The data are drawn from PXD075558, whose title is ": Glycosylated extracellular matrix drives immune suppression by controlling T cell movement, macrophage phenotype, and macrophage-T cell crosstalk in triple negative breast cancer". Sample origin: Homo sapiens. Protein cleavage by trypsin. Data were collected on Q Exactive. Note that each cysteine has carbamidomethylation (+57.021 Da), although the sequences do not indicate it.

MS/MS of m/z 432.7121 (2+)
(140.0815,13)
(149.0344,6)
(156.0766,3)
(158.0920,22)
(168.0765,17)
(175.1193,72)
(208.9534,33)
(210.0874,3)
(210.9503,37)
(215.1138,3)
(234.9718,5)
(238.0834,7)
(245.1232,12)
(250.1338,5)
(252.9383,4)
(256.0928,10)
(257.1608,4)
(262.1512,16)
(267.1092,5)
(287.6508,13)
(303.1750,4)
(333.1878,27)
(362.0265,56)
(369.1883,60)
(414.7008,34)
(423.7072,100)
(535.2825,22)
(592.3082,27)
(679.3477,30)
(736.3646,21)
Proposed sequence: QGSGTTASR 0.99
Elemental formula: C32H57N13O15; Calculated monoisotopic mass: 863.4097 Da; Error: -0.1 ppm; Matched intensity: 58%; Bond coverage: 7 of 8; Taxon: Homo sapiens; Precursor neutral mass: 863.410 Da
Peak identities:
ion	m/z
prec-H2O^2+	423.71
y_1	175.12
y_7	679.35
y_3	333.19
y_6	592.31
a_2	158.09
y_5	535.28
y_8	736.36
b_2-H2O	168.08
y_2	262.15
y_6-H2O^2+	287.65
a_3	245.12
b_3-NH3	256.09